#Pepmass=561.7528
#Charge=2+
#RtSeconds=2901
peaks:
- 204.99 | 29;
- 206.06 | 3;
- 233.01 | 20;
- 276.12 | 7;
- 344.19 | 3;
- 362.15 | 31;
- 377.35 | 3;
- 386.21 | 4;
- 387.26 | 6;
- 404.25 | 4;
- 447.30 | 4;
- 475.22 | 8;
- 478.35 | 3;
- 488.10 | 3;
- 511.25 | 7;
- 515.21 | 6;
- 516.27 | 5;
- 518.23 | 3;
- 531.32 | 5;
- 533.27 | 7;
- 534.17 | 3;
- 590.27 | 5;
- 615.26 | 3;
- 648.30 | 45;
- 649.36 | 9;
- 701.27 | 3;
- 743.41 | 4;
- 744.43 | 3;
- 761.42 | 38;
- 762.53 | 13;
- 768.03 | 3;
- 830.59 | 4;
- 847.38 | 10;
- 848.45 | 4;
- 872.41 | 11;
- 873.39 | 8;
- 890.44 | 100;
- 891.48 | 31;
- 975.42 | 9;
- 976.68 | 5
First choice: TMEIDEQKE (prob. 99%)
Modified residues: none; Calculated mass: 1121.4911 Da; Precursor error: -0.0 ppm; Bond coverage: 8 of 8; Protein: Heat shock protein homolog pss1 (pss1, O59838); Organism: Schizosaccharomyces pombe; Residues whose order the peaks leave open: none
Explained peaks: 204.99 = a2; 233.01 = b2; 276.12 = y2; 344.19 = b3-H2O; 362.15 = b3; 386.21 = y3-H2O; 387.26 = y3-NH3; 404.25 = y3; 447.30 = a4; 475.22 = b4; 511.25 = y8++; 515.21 = y4-H2O; 533.27 = y4; 590.27 = b5; 648.30 = y5; 649.36 = y5 M+1; 701.27 = b6-H2O; 743.41 = y6-H2O; 761.42 = y6; 762.53 = y6 M+1; 847.38 = b7; 848.45 = b7 M+1; 872.41 = y7-H2O; 890.44 = y7; 891.48 = y7 M+1; 975.42 = b8

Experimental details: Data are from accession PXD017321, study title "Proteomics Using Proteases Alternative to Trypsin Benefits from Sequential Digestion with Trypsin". The biological material was derived from Schizosaccharomyces pombe OY26. Recorded for this sample: strain: oy26; material: whole cell lysate; extract: in-gel digest with GluC. The peptides result from digestion with Glu-C. The instrument in this experiment was LTQ Orbitrap Elite; ions were fragmented by CID. Fragment masses are of low resolution, good to about 0.5 m/z.